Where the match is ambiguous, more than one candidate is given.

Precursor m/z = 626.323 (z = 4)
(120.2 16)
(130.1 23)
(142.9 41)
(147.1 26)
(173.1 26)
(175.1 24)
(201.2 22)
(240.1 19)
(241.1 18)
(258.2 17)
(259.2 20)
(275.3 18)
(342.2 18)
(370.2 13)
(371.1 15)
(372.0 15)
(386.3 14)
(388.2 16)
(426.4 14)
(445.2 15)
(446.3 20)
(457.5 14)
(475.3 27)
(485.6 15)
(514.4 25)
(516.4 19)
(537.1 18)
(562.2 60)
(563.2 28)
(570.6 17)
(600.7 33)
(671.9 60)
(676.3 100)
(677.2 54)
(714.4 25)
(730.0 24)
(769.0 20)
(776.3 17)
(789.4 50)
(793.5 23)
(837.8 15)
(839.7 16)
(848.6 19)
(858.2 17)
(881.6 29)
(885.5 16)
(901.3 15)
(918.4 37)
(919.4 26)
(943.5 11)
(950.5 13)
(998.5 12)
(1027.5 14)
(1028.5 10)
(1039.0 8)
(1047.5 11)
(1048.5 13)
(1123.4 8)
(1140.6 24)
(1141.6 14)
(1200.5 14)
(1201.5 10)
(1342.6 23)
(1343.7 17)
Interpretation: AASDANLDRLLSDLEELNSSIQK, probability 0.99
Elemental formula: C104H176N30O41
Calculated monoisotopic mass: 2501.2609 Da
Explained intensity: 51%
From protein: Coiled-coil domain containing 28A (Ccdc28a, Q3UFK1)
Location: 147-169
Organism: Mus musculus
Measured neutral mass: 2501.263 Da
Order taken from the database: S3-L10, S12-D13, S20-Q22
Fragment annotation: 130.1 -> y1-17, 142.9 -> b2, 147.1 -> y1, 370.2 -> y3-18, 388.2 -> y3 or a5, 475.3 -> y4, 514.4 -> b10(2+), 562.2 -> y5, 563.2 -> y5 isotope, 570.6 -> b11(2+), 671.9 -> b13(2+), 676.3 -> y6, 677.2 -> y6 isotope, 789.4 -> y7, 848.6 -> b16-18(2+), 918.4 -> y8, 919.4 -> y8 isotope, 1027.5 -> b10, 1028.5 -> b10 isotope, 1047.5 -> y9, 1140.6 -> b11, 1141.6 -> b11 isotope, 1342.6 -> b13, 1343.7 -> b13 isotope

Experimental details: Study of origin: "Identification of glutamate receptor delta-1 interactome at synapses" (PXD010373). In terms of species, the sample is from Mus musculus. The study maps proteins that bind the glutamate receptor delta-1 (GluD1) at developing synapses, to explain how it organises inhibitory synapses. GluD1 was immunoprecipitated from synaptic membrane fractions of postnatal day 15 mouse brains in three independent replicates, each compared with a control pull-down using total rabbit IgG. Conditions of this sample: strain: Swiss; material: brain synaptic membrane fraction; time: postnatal day 15; extract: immunoprecipitation, on-bead tryptic digest. For digestion, trypsin was used. These are HCD spectra acquired on Orbitrap Fusion Lumos. Fragment masses are of low resolution, good to about 0.5 m/z.